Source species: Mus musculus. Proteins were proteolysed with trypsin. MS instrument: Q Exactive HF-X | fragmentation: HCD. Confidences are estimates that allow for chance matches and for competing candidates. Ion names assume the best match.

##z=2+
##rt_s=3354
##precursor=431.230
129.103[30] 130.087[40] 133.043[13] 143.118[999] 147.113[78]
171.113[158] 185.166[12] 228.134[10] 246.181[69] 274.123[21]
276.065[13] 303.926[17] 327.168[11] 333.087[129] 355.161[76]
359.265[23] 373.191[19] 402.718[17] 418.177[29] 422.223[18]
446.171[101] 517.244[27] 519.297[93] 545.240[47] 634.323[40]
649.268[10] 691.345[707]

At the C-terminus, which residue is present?
That is lysine (K).

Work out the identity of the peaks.
147.113 = y1 +K | 246.181 = y2 +V | 359.265 = y3 +L | 519.297 = y4 +C[+57.0215] | 634.323 = y5 +D | 691.345 = y6 +G | 402.718 = y7++ +L | 171.113 = b2 +GL | 228.134 = b3 +G | 129.103 = y1-H2O | 130.087 = y1-NH3 | 143.118 = a2 | 422.223 = precursor-H2O++ | 274.123 = C[+57.0215]L internal | 276.065 = DC[+57.0215] internal | 333.087 = GDC[+57.0215] internal | 373.191 = C[+57.0215]LV internal | 446.171 = LGDC[+57.0215] internal | 133.043 = Imm-C(cam)

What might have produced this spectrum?
GLGDC[+57.0215]LVK
Confidence: firm, 99%
Other candidates: none in contention

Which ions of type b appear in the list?
b2 and b3.

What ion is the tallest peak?
m/z: 143.118 | Ion: a2 | Description: the first 2 residues (GL), charge 1+, minus CO

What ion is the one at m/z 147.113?
The peak at m/z 147.113 is assigned to y1, which represents the last residue (K), charge 1+.

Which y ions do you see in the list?
y1, y2, y3, y4, y5, y6 and y7.